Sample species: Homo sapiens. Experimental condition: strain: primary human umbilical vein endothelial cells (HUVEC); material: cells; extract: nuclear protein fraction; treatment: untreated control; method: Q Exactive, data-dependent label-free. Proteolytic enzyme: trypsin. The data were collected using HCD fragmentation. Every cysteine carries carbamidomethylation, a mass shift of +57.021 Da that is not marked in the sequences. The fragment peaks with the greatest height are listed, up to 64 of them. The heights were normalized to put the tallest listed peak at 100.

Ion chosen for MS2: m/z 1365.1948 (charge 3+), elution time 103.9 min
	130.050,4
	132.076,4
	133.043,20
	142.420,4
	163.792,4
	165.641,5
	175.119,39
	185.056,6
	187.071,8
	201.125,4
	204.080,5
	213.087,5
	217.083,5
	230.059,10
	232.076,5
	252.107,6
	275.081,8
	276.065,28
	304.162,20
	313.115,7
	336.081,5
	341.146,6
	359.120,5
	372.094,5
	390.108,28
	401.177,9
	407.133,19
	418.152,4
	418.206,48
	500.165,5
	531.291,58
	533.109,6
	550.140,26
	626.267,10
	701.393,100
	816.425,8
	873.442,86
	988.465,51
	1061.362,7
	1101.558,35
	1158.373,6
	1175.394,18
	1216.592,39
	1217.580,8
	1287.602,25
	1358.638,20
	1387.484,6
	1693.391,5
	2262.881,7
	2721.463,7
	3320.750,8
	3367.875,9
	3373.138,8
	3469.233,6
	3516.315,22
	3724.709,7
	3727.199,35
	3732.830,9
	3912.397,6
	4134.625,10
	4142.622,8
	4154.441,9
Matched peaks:
| m/z | ion |
|---|---|
| 133.043 | a1 |
| 175.119 | y1 |
| 187.071 | int AD |
| 204.080 | int AC-CO |
| 213.087 | int PD |
| 217.083 | int DT |
| 232.076 | int AC |
| 252.107 | int NH |
| 275.081 | int NC |
| 276.065 | b2 |
| 304.162 | y2 |
| 341.146 | int PDQ |
| 359.120 | int N[Deamidated]GEG |
| 372.094 | b3-H2O |
| 390.108 | b3 |
| 401.177 | y3-NH3 |
| 418.206 | y3 |
| 531.291 | y4 |
| 533.109 | b4-NH3 |
| 550.140 | b4 |
| 626.267 | int PYNHN |
| 701.393 | y6 |
| 816.425 | y7 |
| 873.442 | y8 |
| 988.465 | y9 |
| 1061.362 | b8 |
| 1101.558 | y10 |
| 1158.373 | b9-NH3 |
| 1175.394 | b9 |
| 1216.592 | y11 |
| 1287.602 | y12 |
| 1358.638 | y13 |
| 1387.484 | b11 |
Rank 1: CDNCPYNHNPDQADTDNN[Deamidated]GEGDACAADIDGDGILNER
Probability: 70%
Runners-up: CDNCPYNHNPDQADTDN[Deamidated]NGEGDACAADIDGDGILNER (15%); CDNCPYNHNPDQ[Deamidated]ADTDNNGEGDACAADIDGDGILNER (10%)
The peaks do not settle the modification site.
Organism: Homo sapiens